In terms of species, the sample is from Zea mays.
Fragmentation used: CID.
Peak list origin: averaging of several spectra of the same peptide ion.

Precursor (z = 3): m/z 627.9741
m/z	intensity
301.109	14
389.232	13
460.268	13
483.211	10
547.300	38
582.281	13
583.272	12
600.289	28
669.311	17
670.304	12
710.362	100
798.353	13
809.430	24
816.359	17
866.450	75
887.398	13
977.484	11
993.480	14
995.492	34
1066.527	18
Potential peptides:
  TVDANVSEAEGVYSALEK (99%)
Mods: none | Formula: C80H128N20O32
What each peak is:
- 301.109: int(DAN)
- 389.232: y3+
- 460.268: y4+
- 483.211: b5-H2O+
- 547.300: y5+
- 582.281: b6-H2O+
- 600.289: b6+
- 669.311: b7-H2O+
- 670.304: b7-H2O+ isotope
- 710.362: y6+
- 798.353: b8-H2O+
- 809.430: y7+
- 816.359: b8+
- 866.450: y8+
- 887.398: b9+
- 977.484: y9-H2O+
- 995.492: y9+
- 1066.527: y10+